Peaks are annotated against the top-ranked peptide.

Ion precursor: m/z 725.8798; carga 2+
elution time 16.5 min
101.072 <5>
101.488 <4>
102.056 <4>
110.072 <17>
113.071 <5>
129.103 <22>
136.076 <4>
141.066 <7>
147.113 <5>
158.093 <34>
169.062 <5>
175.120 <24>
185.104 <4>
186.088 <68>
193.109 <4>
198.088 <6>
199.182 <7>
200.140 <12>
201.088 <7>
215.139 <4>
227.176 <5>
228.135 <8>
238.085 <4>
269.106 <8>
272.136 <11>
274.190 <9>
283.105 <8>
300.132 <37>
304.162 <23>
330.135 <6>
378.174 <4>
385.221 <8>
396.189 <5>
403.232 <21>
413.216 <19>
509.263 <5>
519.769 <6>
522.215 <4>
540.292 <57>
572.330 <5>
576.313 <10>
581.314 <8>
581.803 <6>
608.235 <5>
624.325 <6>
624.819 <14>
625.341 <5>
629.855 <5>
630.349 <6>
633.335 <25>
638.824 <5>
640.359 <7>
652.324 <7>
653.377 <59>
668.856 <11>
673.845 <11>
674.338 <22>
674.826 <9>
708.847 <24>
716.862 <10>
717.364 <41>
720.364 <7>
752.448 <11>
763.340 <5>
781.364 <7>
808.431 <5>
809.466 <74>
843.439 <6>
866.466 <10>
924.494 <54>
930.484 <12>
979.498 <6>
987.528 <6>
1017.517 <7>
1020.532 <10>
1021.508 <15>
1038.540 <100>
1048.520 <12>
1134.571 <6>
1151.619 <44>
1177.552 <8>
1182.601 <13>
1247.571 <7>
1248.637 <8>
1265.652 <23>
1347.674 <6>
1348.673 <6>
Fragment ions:
- 175.12: y1
- 304.16: y2
- 403.23: y3
- 540.29: y4
- 653.38: y5
- 752.45: y6
- 809.47: y7
- 924.49: y8
- 1038.54: y9
- 519.77: y9^2
- 1151.62: y10
- 576.31: y10^2
- 1265.65: y11
- 633.34: y11^2
- 668.86: y12^2
- 186.09: b2
- 300.13: b3
- 413.22: b4
- 1048.52: b10
- 638.82: b12^2
- 385.22: y3-H2O
- 1020.53: y9-H2O
- 1021.51: y9-NH3
- 1248.64: y11-NH3
- 624.33: y11-H2O^2
- 624.82: y11-NH3^2
- 169.06: b2-NH3
- 283.11: b3-NH3
- 396.19: b4-NH3
- 158.09: a2
- 272.14: a3
- 716.86: p-H2O^2
- 717.36: p-NH3^2
- 200.14: int(NL-CO)
- 228.14: int(NL)
- 102.06: imm E
- 110.07: imm H
Call: NANLNDGVLHVER
P(correct): 99%
Error: +8.7 ppm | Cleavages seen: 12 of 12 | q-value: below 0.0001 | Protein: Integrase (DEACI_0319, A0A8S0WQ76) | Neutral mass: 1449.745 Da | Residues whose order the peaks leave open: none

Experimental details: The analysed material came from Acididesulfobacillus acetoxydans. Recorded for this sample: strain: DSM 29876; material: cells; medium: anoxic basal medium with glycerol and yeast extract; time: mid-exponential phase; treatment: sulfate as electron acceptor (20 mM sulfate). Protein cleavage by trypsin. Fragmentation by HCD; spectra measured on Orbitrap Exploris 480.